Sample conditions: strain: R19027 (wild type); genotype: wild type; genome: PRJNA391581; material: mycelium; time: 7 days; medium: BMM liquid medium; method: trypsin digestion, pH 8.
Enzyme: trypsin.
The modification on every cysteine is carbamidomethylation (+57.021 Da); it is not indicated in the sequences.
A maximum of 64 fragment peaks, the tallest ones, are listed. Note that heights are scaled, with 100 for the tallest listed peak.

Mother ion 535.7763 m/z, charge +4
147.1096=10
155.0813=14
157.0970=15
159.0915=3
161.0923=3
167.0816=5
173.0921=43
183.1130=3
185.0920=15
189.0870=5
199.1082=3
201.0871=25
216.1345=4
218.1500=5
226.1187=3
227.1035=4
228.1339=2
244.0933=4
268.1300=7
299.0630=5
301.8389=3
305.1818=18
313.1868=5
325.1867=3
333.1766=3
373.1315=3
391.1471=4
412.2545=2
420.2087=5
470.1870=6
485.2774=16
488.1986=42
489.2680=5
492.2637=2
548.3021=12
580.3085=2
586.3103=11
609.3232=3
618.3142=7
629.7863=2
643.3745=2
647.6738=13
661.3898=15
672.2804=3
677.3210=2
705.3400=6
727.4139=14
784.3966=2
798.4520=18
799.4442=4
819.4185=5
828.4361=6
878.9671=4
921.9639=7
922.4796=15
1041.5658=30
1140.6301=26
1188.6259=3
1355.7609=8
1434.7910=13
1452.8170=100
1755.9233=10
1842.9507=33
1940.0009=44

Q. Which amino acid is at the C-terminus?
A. That is lysine (K).

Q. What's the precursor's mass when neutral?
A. Subtract 1.00728 from the m/z and multiply the result by 4: 2139.076 Da.

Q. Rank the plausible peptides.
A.
1. AEPSTSDPSKVGSVHLKDGTK | 99%

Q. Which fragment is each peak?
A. y14 at 1452.8170 | y19 at 1940.0009 | a2 at 173.0921 | internal PSTSD at 488.1986 | y18 at 1842.9507 | y10 at 1041.5658 | y11 at 1140.6301 | b2 at 201.0871 | y7 at 798.4520 | y3 at 305.1818 | y6 at 661.3898 | internal PS at 185.0920 | internal VG at 157.0970 | y14-H2O at 1434.7910 | y5 at 548.3021 | y17 at 1755.9233 | y13 at 1355.7609 | internal PS-H2O at 167.0816 | internal ST at 189.0870 | internal PSK at 313.1868 | y4 at 420.2087 | y16-NH3 2+ at 819.4185 | internal SK at 216.1345 | internal EP at 227.1035 | internal STSD at 391.1471 | internal EP-CO at 199.1082 | internal ST-CO at 161.0923 | y6-H2O at 643.3745 | internal PSKV at 412.2545

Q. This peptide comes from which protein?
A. Rieske domain-containing protein (SMACR_09295, A0A8S9A1D5), residues 392 to 412.

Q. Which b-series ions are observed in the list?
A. b2.